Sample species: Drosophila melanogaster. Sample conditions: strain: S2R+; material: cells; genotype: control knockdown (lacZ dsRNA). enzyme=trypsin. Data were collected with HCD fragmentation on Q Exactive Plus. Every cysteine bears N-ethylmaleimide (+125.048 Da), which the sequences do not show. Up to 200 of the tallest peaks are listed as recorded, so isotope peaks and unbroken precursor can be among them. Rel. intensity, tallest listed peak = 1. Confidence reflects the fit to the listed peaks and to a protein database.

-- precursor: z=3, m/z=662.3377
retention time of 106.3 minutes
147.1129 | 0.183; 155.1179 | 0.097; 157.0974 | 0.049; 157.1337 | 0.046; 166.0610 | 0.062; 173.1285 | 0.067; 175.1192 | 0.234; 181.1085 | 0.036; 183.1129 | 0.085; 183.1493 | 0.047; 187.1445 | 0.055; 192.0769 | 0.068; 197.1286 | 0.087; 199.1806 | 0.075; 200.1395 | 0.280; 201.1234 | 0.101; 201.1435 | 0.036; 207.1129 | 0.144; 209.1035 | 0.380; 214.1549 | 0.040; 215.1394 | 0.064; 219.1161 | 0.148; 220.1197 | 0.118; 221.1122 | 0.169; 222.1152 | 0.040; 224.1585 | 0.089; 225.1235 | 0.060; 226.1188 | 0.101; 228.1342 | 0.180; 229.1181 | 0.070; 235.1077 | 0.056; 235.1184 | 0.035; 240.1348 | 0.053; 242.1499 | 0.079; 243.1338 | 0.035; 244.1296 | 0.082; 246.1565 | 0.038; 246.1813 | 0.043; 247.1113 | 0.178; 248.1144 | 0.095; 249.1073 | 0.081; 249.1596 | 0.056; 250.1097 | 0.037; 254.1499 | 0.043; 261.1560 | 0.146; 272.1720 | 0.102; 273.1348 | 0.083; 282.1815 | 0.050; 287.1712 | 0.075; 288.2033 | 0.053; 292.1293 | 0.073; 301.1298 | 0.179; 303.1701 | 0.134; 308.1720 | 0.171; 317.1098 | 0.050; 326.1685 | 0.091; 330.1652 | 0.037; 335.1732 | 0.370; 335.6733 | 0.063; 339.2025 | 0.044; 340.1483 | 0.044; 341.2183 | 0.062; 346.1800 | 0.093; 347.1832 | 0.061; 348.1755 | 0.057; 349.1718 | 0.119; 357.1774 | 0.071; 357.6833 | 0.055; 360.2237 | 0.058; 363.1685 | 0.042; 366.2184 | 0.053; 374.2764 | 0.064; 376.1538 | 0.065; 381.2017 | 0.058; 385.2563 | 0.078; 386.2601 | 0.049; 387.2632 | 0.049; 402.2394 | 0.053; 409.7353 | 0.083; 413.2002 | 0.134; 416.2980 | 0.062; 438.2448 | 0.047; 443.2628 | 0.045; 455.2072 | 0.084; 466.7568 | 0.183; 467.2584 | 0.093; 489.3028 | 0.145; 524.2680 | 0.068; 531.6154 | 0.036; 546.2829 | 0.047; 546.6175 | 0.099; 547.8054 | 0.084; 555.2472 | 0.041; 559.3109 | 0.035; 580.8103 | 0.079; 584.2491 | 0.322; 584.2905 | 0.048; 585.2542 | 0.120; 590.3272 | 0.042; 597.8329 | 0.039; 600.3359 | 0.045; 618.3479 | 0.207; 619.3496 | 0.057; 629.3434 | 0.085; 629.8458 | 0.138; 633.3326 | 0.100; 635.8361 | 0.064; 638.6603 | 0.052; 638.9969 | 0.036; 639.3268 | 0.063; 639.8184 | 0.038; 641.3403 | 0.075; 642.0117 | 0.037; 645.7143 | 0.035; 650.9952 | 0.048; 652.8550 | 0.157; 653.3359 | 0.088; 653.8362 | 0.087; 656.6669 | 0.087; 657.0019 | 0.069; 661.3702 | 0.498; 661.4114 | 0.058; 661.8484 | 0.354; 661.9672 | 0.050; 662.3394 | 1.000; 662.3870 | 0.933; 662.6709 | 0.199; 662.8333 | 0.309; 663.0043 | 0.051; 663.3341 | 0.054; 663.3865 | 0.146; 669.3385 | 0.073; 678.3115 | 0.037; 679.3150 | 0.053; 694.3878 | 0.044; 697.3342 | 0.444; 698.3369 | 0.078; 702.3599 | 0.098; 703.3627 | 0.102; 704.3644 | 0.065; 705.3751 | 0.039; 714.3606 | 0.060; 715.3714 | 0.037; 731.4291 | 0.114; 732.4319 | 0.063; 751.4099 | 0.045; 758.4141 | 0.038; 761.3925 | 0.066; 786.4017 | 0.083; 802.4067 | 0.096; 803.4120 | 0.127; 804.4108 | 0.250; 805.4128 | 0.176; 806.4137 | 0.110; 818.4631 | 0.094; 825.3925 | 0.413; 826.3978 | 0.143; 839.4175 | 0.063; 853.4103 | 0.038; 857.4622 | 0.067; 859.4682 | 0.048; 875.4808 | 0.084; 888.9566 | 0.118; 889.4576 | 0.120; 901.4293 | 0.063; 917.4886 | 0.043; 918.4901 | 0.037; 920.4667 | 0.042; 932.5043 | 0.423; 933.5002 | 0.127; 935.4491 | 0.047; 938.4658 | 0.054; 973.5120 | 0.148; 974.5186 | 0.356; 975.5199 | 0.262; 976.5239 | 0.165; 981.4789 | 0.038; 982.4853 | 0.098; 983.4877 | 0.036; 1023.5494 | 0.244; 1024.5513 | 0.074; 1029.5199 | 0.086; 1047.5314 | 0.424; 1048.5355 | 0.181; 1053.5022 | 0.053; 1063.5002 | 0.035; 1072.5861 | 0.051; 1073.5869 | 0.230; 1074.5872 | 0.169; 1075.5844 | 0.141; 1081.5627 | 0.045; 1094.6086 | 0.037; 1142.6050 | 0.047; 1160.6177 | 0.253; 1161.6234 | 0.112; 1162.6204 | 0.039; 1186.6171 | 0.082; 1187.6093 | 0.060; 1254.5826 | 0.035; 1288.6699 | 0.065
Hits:
  AHVM(+15.99)EIQLN(+0.98)GGSIEDKVK, probability 99%
Formula: C84H141N23O30S; Theoretical neutral mass: 1983.9935 Da; Mass error: -1.1 ppm; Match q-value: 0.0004; Order not shown by the fragments: none
Ion assignments: 147.11 y1; 181.11 a2; 209.10 b2; 246.18 y2; 308.17 b3; 317.11 int. N(+0.98)GGS; 330.17 int. SIE; 349.17 b6 2+; 357.18 int. QLN(+0.98); 366.22 y6 2+; 374.28 y3; 376.15 int. VM(+15.99)E; 409.74 y7 2+; 413.20 b7 2+; 438.24 y8 2+; 455.21 b4; 466.76 y9 2+; 467.26 y9 2+ iso1; 489.30 y4; 524.27 y10 2+; 580.81 y11 2+; 584.25 b5; 585.25 b5 iso1; 600.34 y5-H2O; 618.35 y5; 619.35 y5 iso1; 633.33 b6-CH4SO; 635.84 y12-H2O 2+; 638.66 y17 3+; 639.00 y17 3+ iso1; 639.33 y17 3+ iso2; 656.67 precursor-NH3 3+; 657.00 precursor-NH3 3+ iso1; 662.34 precursor 3+; 662.67 precursor 3+ iso1; 663.00 precursor 3+ iso2; 663.33 precursor 3+ iso3; 669.34 a6; 697.33 b6; 698.34 b6 iso1; 731.43 y6; 732.43 y6 iso1; 761.39 b7-CH4SO; 818.46 y7; 825.39 b7; 826.40 b7 iso1; 839.42 y15 2+; 875.48 y8; 888.96 y16 2+; 889.46 y16 2+ iso1; 920.47 b8-H2O; 932.50 y9; 933.50 y9 iso1; 1029.52 y10-H2O; 1047.53 y10; 1048.54 y10 iso1; 1053.50 b9; 1142.61 y11-H2O; 1160.62 y11; 1161.62 y11 iso1; 1162.62 y11 iso2; 1254.58 b12; 1288.67 y12